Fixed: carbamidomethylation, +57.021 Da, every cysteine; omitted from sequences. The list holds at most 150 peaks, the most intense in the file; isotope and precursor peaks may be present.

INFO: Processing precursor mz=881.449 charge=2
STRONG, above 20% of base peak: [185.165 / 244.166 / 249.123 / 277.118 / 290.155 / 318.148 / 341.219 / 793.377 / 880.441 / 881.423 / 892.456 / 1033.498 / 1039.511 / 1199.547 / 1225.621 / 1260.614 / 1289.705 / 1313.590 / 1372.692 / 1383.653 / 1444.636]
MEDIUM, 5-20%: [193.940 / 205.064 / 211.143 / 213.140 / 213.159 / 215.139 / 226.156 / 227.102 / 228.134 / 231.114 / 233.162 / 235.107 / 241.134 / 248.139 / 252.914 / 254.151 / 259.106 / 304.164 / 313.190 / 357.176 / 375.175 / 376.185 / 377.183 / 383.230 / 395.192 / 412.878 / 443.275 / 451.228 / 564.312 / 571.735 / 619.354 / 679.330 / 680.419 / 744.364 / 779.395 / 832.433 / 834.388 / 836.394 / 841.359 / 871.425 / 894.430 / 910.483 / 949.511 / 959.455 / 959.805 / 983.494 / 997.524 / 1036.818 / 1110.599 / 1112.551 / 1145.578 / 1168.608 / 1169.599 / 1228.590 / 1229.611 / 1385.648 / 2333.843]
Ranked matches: {"EFIFDDDLVEVVPPK": "90%"}
Formula: C83H124N16O26; Explained intensity: 24%; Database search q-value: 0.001; Protein: 5'-AMP-activated protein kinase subunit beta-1 (NEMVEDRAFT_v1g192874, A7SRX9); Residues: 51-65; Measured neutral mass: 1760.883 Da
Assignments:
y2-18: 226.156
y2: 244.166
a2: 249.123
b2-18: 259.106
b2: 277.118
y3: 341.219
internal IFD: 376.185
y10: 1110.599
y11: 1225.621
y12: 1372.692

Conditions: Biological source: Nematostella vectensis. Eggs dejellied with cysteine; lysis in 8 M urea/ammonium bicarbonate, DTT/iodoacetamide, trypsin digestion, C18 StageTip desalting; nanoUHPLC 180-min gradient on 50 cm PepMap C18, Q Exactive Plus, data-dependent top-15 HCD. Digest: trypsin. Where isotope peaks gave a fragment's charge, it was converted to its singly charged m/z.